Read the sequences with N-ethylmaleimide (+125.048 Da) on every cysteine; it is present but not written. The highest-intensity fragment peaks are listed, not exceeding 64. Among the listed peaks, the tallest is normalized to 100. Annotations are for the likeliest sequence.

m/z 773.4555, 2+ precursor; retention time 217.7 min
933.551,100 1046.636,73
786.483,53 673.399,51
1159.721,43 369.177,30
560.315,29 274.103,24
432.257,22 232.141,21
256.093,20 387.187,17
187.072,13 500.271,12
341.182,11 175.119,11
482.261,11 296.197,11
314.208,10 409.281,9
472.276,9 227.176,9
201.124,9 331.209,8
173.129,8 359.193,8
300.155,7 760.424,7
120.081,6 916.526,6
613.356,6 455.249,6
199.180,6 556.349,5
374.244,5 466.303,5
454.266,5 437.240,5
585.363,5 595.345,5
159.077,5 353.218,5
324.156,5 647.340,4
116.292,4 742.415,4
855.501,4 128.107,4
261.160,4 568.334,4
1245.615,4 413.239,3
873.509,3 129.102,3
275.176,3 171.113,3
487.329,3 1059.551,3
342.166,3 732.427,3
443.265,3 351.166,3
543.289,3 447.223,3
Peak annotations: F immonium at 120.081, a2 at 159.077, internal SI-CO at 173.129, y1 at 175.119, b2 at 187.072, internal IL-CO at 199.180, internal SI at 201.124, internal IL at 227.176, y2 at 232.141, b3-H2O at 256.093, internal LF at 261.160, b3 at 274.103, internal SIL-H2O at 296.197, internal SIL at 314.208, y3 at 331.209, a4 at 359.193, b4-H2O at 369.177, internal LLF at 374.244, b4 at 387.187, y4 at 432.257, a5 at 472.276, b5-H2O at 482.261, internal ILLF at 487.329, b5 at 500.271, y5-NH3 at 543.289, y5 at 560.315, a6 at 585.363, b6-H2O at 595.345, b6 at 613.356, y6 at 673.399, a7 at 732.427, b7-H2O at 742.415, b7 at 760.424, y7 at 786.483, b8-H2O at 855.501, b8 at 873.509, y8-NH3 at 916.526, y8 at 933.551, y9 at 1046.636, y10 at 1159.721
Candidate: GESILLFLIQTVGR
Confidence in the match: 0.99
Alternative assignments: n/a
Modified residues: none
Calculated monoisotopic mass: 1544.8926 Da
Intensity explained: 86%
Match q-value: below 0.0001
Protein match: E3 ubiquitin-protein ligase hyd (hyd, P51592)
Protein positions: 1312-1325
Stretches of unproven order: G1-E2

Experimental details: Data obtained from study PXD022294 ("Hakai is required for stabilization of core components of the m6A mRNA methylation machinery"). Derived from Drosophila melanogaster. Sample conditions: strain: S2R+; material: cells; genotype: control knockdown (lacZ dsRNA). The proteins had been digested by trypsin. The peptide ions were fragmented by HCD; the mass spectrometer was Q Exactive Plus.